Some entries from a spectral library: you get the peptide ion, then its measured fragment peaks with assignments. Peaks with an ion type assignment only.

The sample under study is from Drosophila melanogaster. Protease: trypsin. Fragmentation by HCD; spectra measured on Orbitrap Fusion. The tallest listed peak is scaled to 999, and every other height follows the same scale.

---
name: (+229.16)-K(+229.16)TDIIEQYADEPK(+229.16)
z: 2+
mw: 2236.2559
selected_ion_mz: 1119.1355
mz_array: [230.1701,376.2754,473.3282,559.4331,579.8597,584.3602,587.4278,602.3710,643.8893,660.4800,688.4752,717.3978,725.4211,788.4357,803.5027,809.9442,818.4537,882.9751,888.5906,916.5867,951.4980,1001.6757,1029.6702,1062.5291,1079.5580,1110.1302,1130.7177,1158.7126,1190.5886,1208.5995,1258.7787,1286.7722,1321.6858,1421.8390,1434.7671,1449.8333,1520.8704,1635.8986,1650.8469,1736.9540,1764.9401]
intensity_array: [614,187,999,74,49,261,199,313,74,27,63,115,24,74,629,19,47,24,36,200,63,46,169,25,36,37,44,190,18,54,31,125,27,35,61,65,40,248,22,28,85]
label: ["tag ion","y1","y2","a1","b6(2+)","y3-18","b1","y3","b7(2+)","a2","b2","y4","b8(2+)","y5","b3","b10-17(2+)","b10(2+)","b11(2+)","a4","b4","y6","a5","b5","y7-17","y7","p-18(2+)","a6","b6","y8-18","y8","a7","b7","y9","a8","y10","b8","b9","b10","y12","a11","b11"]
Conf.: secure